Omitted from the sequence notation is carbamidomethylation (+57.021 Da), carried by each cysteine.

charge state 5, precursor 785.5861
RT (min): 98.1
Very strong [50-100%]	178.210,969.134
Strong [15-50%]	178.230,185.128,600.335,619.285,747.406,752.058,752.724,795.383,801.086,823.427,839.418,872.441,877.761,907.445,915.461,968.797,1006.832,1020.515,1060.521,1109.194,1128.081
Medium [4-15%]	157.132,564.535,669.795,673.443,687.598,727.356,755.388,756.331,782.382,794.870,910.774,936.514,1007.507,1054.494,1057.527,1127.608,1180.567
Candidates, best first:
1. KVDSAVFCLCLDDFPIKDLVHLSHNMLHGDGTNR (fairly confident, 90%)
PTMs: only the fixed ones
Monoisotopic mass: 3922.8917 Da
Mass error: +0.6 ppm
Backbone bonds with an ion: 13 of 33
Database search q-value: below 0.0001
Organism: Homo sapiens
Neutral mass: 3922.894 Da
Residues the ladder does not order: K1-V6, P15-V20, H21-L22, S23-L27, G29-R34
Labelled peaks:
- b6, 600.335
- y6, 619.285
- y12(2+), 669.795
- b7, 747.406
- y20(3+), 752.058
- y7, 756.331
- y14(2+), 794.870
- y21(3+), 801.086
- y22(3+), 839.418
- y23(3+), 877.761
- b8, 907.445
- y24(3+), 915.461
- y25(3+), 968.797
- y25(3+) isotope, 969.134
- b9, 1020.515
- b10, 1180.567

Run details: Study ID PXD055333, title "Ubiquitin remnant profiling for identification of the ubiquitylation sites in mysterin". Species: Homo sapiens. Digest: trypsin. Run on Orbitrap Fusion Lumos, fragmented with HCD.